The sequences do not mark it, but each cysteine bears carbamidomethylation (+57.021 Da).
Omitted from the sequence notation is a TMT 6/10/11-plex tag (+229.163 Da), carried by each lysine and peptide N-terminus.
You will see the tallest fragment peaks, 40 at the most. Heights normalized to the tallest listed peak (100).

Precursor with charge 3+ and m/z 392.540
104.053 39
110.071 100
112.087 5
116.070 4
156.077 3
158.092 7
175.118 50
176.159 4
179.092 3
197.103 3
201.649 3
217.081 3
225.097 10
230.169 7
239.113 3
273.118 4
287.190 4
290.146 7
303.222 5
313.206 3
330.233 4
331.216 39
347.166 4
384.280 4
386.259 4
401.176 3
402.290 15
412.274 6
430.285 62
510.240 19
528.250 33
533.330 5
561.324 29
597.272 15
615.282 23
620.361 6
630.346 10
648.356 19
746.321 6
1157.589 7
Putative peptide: TVMSHTDR
Estimated probability: 99%
Close rivals: none
Mods: only the fixed ones | Calculated mass: 1174.5967 Da | Bond coverage: 6 of 7 | Taxon: Nematostella vectensis | Neutral mass: 1174.598 Da | Residues the ladder does not order: H5-T6
Assigned peaks:
  175.118 y1
  290.146 y2
  528.250 y4
  615.282 y5
  746.321 y6
  331.216 b1
  430.285 b2
  561.324 b3
  648.356 b4
  158.092 y1-NH3
  273.118 y2-NH3
  510.240 y4-H2O
  597.272 y5-H2O
  412.274 b2-H2O
  630.346 b4-H2O
  303.222 a1
  402.290 a2
  533.330 a3
  620.361 a4
  197.103 SH-CO internal
  217.081 TD internal
  225.097 SH internal
  239.113 HT internal
  104.053 imm. M
  110.071 imm. H
  112.087 imm. R-NH3
  230.169 whole tag

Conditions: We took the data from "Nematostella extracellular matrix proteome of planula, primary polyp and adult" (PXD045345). Organism of origin: Nematostella vectensis. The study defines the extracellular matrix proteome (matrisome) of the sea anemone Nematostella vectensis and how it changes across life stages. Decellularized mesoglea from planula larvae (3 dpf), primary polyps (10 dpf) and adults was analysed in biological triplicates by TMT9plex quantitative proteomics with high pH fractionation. Recorded for this sample: material: decellularized mesoglea (extracellular matrix). Protease: trypsin. What were the spectra measured on? Q Exactive.